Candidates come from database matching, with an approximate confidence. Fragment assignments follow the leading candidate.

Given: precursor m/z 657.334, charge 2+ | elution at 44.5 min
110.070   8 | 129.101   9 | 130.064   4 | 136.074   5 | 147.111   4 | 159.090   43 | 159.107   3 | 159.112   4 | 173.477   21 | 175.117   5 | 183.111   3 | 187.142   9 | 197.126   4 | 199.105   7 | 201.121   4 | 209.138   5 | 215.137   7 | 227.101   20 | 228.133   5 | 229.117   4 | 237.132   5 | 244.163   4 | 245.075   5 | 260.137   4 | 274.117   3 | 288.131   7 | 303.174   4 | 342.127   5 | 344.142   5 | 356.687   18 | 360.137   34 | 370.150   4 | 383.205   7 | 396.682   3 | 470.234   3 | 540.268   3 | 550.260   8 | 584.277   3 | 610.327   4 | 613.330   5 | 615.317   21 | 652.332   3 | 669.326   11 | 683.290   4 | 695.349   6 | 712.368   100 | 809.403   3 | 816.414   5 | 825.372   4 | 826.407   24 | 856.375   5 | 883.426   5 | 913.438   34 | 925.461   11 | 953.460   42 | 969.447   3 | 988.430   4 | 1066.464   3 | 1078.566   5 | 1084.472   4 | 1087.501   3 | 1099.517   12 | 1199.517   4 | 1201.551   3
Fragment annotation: y(1) (175.117) | y(3) (303.174) | y(6) (615.317) | y(7) (712.368) | y(7)(2+) (356.687) | y(8) (826.407) | y(9) (913.438) | y(10) (1099.517) | y(10)(2+) (550.260) | b(2) (215.137) | b(8) (883.426) | y(7)-17 (695.349) | b(2)-18 (197.126) | b(3)-18 (383.205) | b(4)-18 (470.234) | b(5)-18 (584.277) | a(2) (187.142) | int(TW-28) (260.137) | int(WS) (274.117) | int(TW) (288.131) | immonium W (159.090)
Interpretation: ITWSNPPSQGAR 0.99
PTMs: none
Elemental formula: C57H88N18O18
Monoisotopic mass: 1312.6524 Da
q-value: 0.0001
Protein: Aspartate aminotransferase (ROHU_030563, A0A498LHI8)
Position in protein: 291-302
Taxon: Labeo rohita
Measured neutral mass: 1312.653 Da
Stretches of unproven order: I1-T2, P7-S8, G10-A11

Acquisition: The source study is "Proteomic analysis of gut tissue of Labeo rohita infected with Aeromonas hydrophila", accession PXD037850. This sample is of Labeo rohita origin. Sample details: material: intestine tissue; treatment: vehicle (PBS injection); time: 48 hours post infection. Proteins were cut into peptides with trypsin. Mass spectrometer Orbitrap Fusion, fragmentation HCD.